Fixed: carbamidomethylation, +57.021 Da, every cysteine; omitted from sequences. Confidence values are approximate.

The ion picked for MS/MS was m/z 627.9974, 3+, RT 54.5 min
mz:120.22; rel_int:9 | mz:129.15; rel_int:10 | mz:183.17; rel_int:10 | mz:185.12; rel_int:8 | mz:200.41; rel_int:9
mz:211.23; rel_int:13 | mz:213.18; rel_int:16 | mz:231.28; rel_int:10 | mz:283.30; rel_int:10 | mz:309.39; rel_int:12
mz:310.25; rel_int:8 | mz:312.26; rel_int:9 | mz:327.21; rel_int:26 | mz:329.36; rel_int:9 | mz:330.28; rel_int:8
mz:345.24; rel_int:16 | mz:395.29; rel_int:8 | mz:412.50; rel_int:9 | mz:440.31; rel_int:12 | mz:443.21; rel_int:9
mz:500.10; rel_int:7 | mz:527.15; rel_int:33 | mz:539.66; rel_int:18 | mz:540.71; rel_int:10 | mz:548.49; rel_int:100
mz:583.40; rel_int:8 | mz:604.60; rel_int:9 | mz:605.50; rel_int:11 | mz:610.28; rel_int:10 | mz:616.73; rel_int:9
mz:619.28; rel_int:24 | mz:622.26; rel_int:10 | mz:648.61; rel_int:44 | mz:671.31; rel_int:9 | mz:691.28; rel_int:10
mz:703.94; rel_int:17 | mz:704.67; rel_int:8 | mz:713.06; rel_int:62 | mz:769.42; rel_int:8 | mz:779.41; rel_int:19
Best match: ETNLESLPLVDTHSK(+43.01)R
Probability: 55%
Lower-ranked matches: something unlisted, probability 45%
Fragment ions: 213.18 -> b2-H2O, 231.28 -> b2, 327.21 -> b3-H2O, 329.36 -> y2-NH3, 345.24 -> b3, 440.31 -> b4-H2O, 443.21 -> b8²⁺ or y7²⁺, 500.10 -> y8²⁺, 548.49 -> y9²⁺, 622.26 -> precursor-H2O³⁺, 648.61 -> y11²⁺, 671.31 -> y5, 713.06 -> y12²⁺

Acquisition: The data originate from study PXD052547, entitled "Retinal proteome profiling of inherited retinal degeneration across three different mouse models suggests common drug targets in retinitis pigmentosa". The sample material stems from Mus musculus. Conditions of this sample: material: retina; genotype: RhoP23H/WT heterozygous; health: retinitis pigmentosa model (autosomal dominant). Protease used: trypsin. The instrument was Orbitrap Fusion Lumos, and the fragmentation method was HCD. Fragment m/z values are accurate only to about 0.5.